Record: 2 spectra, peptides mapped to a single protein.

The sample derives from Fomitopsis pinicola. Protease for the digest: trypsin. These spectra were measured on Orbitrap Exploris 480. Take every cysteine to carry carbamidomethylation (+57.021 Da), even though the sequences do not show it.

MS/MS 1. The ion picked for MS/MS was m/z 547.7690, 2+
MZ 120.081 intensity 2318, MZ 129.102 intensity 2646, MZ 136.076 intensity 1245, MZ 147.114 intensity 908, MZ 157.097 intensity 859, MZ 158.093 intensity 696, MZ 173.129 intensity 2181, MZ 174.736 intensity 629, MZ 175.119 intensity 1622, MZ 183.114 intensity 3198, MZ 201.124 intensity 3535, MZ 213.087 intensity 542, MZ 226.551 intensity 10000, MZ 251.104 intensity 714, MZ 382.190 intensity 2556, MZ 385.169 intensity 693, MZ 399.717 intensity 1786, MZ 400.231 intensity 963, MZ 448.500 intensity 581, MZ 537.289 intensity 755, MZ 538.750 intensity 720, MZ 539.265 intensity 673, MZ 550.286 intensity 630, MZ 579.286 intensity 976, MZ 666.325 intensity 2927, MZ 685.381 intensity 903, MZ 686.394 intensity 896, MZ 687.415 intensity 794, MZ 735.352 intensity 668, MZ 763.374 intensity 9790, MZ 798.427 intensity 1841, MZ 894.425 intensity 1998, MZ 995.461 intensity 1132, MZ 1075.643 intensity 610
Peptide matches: {"VTMPSAEFGR": 0.99}
Annotation:
120.081,Imm-F
158.093,y1-NH3
173.129,a2
175.119,y1
183.114,b2-H2O
201.124,b2
382.190,y7²⁺
385.169,int(PSAE)
579.286,y5
666.325,y6
763.374,y7
894.425,y8
995.461,y9

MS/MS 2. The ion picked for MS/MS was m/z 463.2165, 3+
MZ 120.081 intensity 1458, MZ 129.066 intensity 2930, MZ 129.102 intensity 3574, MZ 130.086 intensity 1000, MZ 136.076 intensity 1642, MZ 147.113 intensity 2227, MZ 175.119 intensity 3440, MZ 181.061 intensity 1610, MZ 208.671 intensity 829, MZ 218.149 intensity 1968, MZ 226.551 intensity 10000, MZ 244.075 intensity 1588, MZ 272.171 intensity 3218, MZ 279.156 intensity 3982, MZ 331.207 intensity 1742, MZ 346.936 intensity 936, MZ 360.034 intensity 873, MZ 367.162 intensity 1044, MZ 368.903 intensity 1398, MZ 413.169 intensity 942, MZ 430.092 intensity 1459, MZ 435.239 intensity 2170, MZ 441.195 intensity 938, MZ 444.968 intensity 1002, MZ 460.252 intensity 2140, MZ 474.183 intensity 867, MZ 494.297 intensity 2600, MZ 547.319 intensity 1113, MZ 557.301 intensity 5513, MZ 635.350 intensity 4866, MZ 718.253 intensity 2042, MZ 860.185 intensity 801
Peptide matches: {"KDDDDELPEGVR": 0.99}
Annotation:
175.119,y1
279.156,y5²⁺
331.207,y3
460.252,y4
474.183,b4
557.301,y5
718.253,b6

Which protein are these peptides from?
DNA sliding clamp PCNA (FOMPIDRAFT_1168664, S8DW16, Fomitopsis schrenkii).

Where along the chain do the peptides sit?
VTMPSAEFGR (137-146), KDDDDELPEGVR (294-305).

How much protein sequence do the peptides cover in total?
6%, that is 22 of 366 residues.